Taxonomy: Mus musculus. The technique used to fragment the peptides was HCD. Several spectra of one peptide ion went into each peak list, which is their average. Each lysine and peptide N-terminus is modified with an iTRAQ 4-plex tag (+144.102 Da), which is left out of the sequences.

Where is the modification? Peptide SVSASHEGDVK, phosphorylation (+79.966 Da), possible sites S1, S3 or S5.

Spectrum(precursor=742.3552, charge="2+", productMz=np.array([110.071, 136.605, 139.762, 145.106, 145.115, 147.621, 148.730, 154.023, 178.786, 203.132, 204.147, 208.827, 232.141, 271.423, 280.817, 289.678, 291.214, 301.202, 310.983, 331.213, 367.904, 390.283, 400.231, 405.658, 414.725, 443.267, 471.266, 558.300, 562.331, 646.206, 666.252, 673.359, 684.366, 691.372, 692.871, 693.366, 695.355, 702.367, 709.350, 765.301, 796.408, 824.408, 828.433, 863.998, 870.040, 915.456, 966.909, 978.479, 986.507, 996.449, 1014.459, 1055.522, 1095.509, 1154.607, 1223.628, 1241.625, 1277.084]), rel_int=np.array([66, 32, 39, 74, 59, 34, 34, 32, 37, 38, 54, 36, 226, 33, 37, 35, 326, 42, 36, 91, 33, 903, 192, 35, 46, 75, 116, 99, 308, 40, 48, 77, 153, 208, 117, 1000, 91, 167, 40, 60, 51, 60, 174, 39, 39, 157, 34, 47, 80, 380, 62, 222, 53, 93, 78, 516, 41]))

Position of the modification: S3. Written out: SVS[Phospho]ASHEGDVK. b1+ at 232.141 and b2+ at 331.213 can be matched with the modification on S3, but not with it on S1. Take y7+ at 915.456 and y8+ at 986.507: this evidence fits S3 and not S5.

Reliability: 99%
Assigned peaks: H immonium at 110.071; whole tag at 145.106; a1+ at 204.147; b1+ at 232.141; y1+ at 291.214; b2+ at 331.213; y2+ at 390.283; b3-H3PO4+ at 400.231; y6++ at 414.725; b4-H3PO4+ at 471.266; b5-H3PO4+ at 558.300; y4+ at 562.331; y5-H2O+ at 673.359; y5+ at 691.372; precursor-H3PO4++ at 693.366; b6-H3PO4+ at 695.355; b7-H3PO4+ at 824.408; y6+ at 828.433; y7+ at 915.456; y8+ at 986.507; b9-H3PO4+ at 996.449; y9-H3PO4+ at 1055.522; b10-H3PO4+ at 1095.509